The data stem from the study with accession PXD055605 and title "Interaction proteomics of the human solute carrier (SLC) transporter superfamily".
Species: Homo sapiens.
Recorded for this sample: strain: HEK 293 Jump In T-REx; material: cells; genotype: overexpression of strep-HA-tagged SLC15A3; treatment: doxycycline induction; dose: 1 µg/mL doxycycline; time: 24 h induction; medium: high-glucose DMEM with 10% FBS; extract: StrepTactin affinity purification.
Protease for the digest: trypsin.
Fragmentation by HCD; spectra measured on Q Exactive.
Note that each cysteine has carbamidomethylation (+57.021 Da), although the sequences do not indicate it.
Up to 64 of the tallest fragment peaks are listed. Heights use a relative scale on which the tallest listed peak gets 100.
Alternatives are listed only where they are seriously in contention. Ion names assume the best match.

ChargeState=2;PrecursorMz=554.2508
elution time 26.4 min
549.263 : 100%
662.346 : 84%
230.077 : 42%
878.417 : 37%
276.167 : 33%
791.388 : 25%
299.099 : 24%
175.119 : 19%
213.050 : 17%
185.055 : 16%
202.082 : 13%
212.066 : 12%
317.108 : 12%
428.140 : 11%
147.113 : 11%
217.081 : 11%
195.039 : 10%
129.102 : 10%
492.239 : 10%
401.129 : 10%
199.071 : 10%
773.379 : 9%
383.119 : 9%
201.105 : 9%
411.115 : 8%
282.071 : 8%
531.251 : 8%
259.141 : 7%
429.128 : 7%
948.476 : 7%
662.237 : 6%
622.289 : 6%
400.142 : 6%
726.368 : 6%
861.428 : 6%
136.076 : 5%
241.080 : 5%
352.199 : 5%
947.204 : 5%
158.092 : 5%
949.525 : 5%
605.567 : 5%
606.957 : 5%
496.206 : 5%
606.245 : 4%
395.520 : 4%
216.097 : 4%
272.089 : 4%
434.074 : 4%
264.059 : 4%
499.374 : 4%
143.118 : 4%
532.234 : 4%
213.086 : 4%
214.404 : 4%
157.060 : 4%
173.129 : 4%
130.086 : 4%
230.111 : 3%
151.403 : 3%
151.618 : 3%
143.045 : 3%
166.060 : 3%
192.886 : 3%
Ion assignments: y1 +R = 175.119; y2 +T = 276.167; y4 +SE = 492.239; y5 +G = 549.263; y6 +L = 662.346; y7 +E = 791.388; y8 +S = 878.417; b2 +DN = 230.077; b3 +S = 317.108; y1-NH3 = 158.092; y2-NH3 = 259.141; y5-H2O = 531.251; y5-NH3 = 532.234; y7-H2O = 773.379; b2-H2O = 212.066; b2-NH3 = 213.050; b3-H2O = 299.099; b4-H2O = 428.140; b4-NH3 = 429.128; a2 = 202.082; int. SE-H2O = 199.071; int. SE = 217.081
Call: DNSELGSETR [99%]
Chemical formula: C42H70N14O21
Theoretical neutral mass: 1106.4840 Da
Error: +2.8 ppm
Intensity explained: 68%
Protein: YY1-associated protein 1 (YY1AP1, Q9H869)
Position in protein: 416-425
Protein's organism: Homo sapiens
Precursor neutral mass: 1106.487 Da
Order not fixed by the main ion series: D1-N2, S7-E8